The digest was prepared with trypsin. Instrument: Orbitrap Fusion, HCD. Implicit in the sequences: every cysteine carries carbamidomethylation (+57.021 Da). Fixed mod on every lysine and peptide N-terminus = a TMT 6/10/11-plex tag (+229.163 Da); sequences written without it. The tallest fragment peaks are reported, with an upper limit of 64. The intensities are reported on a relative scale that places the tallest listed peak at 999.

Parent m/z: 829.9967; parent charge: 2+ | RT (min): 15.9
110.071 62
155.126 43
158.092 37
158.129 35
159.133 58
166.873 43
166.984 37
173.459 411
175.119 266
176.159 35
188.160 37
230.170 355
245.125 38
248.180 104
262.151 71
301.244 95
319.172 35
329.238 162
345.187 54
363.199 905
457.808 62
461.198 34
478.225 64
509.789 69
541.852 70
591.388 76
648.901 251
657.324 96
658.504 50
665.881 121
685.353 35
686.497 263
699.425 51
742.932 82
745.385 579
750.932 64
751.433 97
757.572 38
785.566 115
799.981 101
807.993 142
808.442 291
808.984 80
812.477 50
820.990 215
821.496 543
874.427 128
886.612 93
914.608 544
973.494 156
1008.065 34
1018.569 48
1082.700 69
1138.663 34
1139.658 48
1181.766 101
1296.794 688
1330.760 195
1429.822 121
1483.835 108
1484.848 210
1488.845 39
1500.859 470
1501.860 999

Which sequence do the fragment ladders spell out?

A precursor at m/z 829.9967 with charge 2+ means a neutral mass of 1657.979 Da.

y series from the C-terminal end, starting value H2O + H+ (19.018):
y1 175.119: +156.101 = R
y2 262.151: +87.032 = S
y3 363.199: +101.048 = T
y4 478.225: +115.026 = D
y ion 745.385: +267.160 = unidentified residues
y ion 874.427: +129.042 = E
y ion 973.494: +99.067 = V
y ion 1330.760: +357.266 = K(+229.16)
End of the y ladder to MH+: 328.23 = V with the terminal +229.16

For the b series, read from the N-terminus and start from a proton (1.007):
b1 329.238: +328.231 = V with the terminal +229.16
b2 686.497: +357.259 = K(+229.16)
b3 785.566: +99.069 = V
b4 914.608: +129.042 = E
b6 1082.700: +168.092 = a gap (could be A + P, in either order)
b7 1181.766: +99.066 = V
b8 1296.794: +115.028 = D
Spacing between the final b ion and MH+ minus water: 344.18 = unidentified residues

Sequence with mass gaps: VKVE(168.092 Da)VDTSR.

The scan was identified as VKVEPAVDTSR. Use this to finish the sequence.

- PA: calculated 168.090, observed 168.092
The whole peptide comes to 1657.977 Da, against 1657.979 measured.

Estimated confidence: very high, 99%
Fragment matches: 158.092 (y1-NH3), 175.119 (y1), 230.170 (intact tag), 245.125 (y2-NH3), 262.151 (y2), 301.244 (a1), 329.238 (b1), 345.187 (y3-H2O), 363.199 (y3), 461.198 (y4-NH3), 478.225 (y4), 541.852 (b6(2+)), 591.388 (b7(2+)), 648.901 (b8(2+)), 658.504 (a2), 665.881 (y10(2+)), 686.497 (b2), 699.425 (b9(2+)), 745.385 (y7), 757.572 (a3), 785.566 (b3), 820.990 (prec-H2O(2+)), 874.427 (y8), 886.612 (a4), 914.608 (b4), 973.494 (y9), 1082.700 (b6), 1181.766 (b7), 1296.794 (b8), 1330.760 (y10)